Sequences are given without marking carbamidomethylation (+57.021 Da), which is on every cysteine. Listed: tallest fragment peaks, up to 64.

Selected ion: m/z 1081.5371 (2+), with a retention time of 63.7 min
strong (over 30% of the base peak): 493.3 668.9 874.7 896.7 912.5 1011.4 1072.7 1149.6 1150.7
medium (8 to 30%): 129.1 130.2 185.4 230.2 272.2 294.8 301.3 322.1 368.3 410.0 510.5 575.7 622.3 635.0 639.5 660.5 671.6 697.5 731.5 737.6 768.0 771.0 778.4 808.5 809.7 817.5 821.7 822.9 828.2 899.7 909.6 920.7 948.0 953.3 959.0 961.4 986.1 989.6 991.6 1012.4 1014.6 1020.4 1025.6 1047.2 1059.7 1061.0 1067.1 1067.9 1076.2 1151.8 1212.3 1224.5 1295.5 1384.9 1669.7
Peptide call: LAGEVFAPLNLSGDREGCTR - 0.90
PTMs: only the fixed ones; Formula: C91H148N28O31S; Calculated mass: 2161.0586 Da; Precursor error: +0.5 ppm; Matched intensity: 24%; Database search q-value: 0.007; Observed mass: 2161.060 Da
Peak labels:
  185.4 b2+
  493.3 y4+
  622.3 y5+
  660.5 a7+
  771.0 b15++
  778.4 y6+
  896.7 y16++
  989.6 y18++
  1020.4 y9-NH3+
  1072.7 precursor-H2O++
  1384.9 b14+
  1669.7 b16+

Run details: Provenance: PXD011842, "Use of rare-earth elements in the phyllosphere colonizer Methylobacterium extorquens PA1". The sample analysed here came from Methylorubrum extorquens PA1. Experimental condition: strain: PA1; material: bacterial cells. Digest: trypsin. The peptide ions were fragmented by HCD; the mass spectrometer was Orbitrap Fusion. The fragment scans are low resolution (about ±0.5 m/z).